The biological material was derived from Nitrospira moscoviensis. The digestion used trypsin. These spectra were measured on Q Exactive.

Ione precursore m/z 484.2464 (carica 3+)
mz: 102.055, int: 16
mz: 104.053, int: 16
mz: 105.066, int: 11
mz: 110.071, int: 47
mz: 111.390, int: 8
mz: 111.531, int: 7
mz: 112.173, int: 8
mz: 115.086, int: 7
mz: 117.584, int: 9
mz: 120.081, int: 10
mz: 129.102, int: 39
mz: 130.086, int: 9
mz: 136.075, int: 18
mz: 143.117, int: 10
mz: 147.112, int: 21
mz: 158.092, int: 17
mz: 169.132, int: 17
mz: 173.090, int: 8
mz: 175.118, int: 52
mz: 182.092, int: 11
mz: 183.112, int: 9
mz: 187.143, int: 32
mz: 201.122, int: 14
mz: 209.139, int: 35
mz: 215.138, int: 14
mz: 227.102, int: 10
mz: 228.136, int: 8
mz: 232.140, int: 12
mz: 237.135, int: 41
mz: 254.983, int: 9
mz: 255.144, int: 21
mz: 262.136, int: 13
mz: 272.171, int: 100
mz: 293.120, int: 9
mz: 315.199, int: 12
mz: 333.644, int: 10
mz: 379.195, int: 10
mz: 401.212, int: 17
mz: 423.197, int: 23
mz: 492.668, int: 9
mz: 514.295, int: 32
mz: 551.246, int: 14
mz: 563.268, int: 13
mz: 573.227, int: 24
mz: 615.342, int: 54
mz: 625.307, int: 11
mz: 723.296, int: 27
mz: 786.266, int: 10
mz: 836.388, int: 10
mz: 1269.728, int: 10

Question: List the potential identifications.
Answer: HVADQDGLTIEPR (confidence 0.99)

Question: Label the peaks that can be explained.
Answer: 175.118 is y1; 272.171 is y2; 401.212 is y3; 514.295 is y4; 615.342 is y5; 237.135 is b2; 423.197 is b4; 551.246 is b5; 333.644 is b6^2; 723.296 is b7; 836.388 is b8; 158.092 is y1-NH3; 255.144 is y2-NH3; 209.139 is a2; 187.143 is LT-CO internal; 215.138 is LT internal; 227.102 is EP internal; 102.055 is imm E; 110.071 is imm H

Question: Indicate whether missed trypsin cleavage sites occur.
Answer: None.

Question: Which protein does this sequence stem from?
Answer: DNA polymerase III subunit gamma/tau (dnaX, A0A0K2G706), residues 189 to 201.

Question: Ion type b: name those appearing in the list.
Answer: b2, b4, b5, b6, b7 and b8.

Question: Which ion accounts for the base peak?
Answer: m/z 272.171, ion y2, the last 2 residues (PR), charge 1+.